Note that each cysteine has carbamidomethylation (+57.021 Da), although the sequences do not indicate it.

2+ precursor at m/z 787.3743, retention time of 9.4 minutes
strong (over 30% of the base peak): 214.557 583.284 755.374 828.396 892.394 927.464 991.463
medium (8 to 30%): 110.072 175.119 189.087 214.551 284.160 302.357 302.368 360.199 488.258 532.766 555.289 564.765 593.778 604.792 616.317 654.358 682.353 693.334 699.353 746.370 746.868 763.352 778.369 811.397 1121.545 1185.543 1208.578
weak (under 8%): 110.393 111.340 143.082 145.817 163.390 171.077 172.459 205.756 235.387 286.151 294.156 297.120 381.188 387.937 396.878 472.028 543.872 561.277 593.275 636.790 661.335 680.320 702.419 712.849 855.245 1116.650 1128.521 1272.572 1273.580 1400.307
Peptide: STLSGHVEM[Oxidation]QQGQR [99%]
Molecular formula: C62H104N22O24S; Calculated mass: 1572.7315 Da; Precursor mass error: +1.6 ppm; Cleavages seen: 11 of 13; Species: Legionella pneumophila; Neutral mass: 1572.734 Da
Annotation:
imm H 110.072
b2-H2O 171.077
y1 175.119
b2 189.087
b3-H2O 284.160
y2-NH3 286.151
internal GHV 294.156
y3 360.199
internal SGHV 381.188
y4 488.258
y9-CH4SO^2 532.766
a6 555.289
y10-CH4SO^2 561.277
y9^2 564.765
b6 583.284
y10^2 593.275
y10^2 isotope 593.778
y11-CH4SO^2 604.792
y5 616.317
y11^2 636.790
a7 654.358
y12-CH4SO^2 661.335
b7 682.353
y12^2 693.334
y6-CH4SO 699.353
precursor-CH4SO^2 755.374
y6 763.352
precursor-H2O^2 778.369
b8 811.397
y7-CH4SO 828.396
y7 892.394
y8-CH4SO 927.464
y8 991.463
y10-CH4SO 1121.545
y9 1128.521
y10 1185.543
y11-CH4SO 1208.578
y11 1272.572
y11 isotope 1273.580

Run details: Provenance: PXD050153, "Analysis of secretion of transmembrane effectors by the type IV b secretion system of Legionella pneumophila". Origin (species): Legionella pneumophila. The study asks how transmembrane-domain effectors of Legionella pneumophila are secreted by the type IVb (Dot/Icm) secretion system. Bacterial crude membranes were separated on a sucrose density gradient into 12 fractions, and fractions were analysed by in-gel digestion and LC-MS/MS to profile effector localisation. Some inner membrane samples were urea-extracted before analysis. Enzyme: trypsin. The peptide ions were fragmented by HCD; the mass spectrometer was Q Exactive.